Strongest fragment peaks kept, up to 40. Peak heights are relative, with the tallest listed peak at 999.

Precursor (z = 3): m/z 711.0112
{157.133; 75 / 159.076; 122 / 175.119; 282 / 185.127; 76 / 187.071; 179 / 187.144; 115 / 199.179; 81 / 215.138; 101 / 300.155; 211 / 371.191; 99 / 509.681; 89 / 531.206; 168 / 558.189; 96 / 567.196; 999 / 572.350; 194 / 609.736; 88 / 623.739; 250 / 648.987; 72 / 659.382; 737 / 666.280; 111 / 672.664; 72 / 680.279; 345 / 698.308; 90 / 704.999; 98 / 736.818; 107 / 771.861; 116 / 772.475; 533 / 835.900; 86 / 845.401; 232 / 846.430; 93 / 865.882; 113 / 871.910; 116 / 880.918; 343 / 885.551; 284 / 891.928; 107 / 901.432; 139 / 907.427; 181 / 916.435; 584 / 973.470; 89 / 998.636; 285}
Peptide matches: {"DAIAAFGSC[Carbamidomethyl]SDLLISGNLIR plus a calcium ion in place of two protons (+37.947 Da), site not determined": "90%"}
From protein: Uncharacterized protein (BATR1942_03655, A0ABM5LV06); Location: 511-530; Species: Bacillus atrophaeus
Explained peaks:
m/z 175.119: y1
m/z 572.350: y5
m/z 659.382: y6
m/z 772.475: y7
m/z 885.551: y8
m/z 998.636: y9
m/z 771.861: y14++
m/z 845.401: y15++
m/z 880.918: y16++
m/z 916.435: y17++
m/z 648.987: y18+++
m/z 672.664: y19+++
m/z 187.071: b2
m/z 300.155: b3
m/z 371.191: b4
m/z 871.910: y16-H2O++
m/z 907.427: y17-H2O++
m/z 159.076: a2
m/z 704.999: precursor-H2O+++
m/z 157.133: internal-AI-CO
m/z 185.127: internal-AI

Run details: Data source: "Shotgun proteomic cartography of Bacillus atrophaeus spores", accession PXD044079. Organism(s): Bacillus atrophaeus ATCC 9372. The protease used was trypsin. These spectra were measured on Q Exactive HF.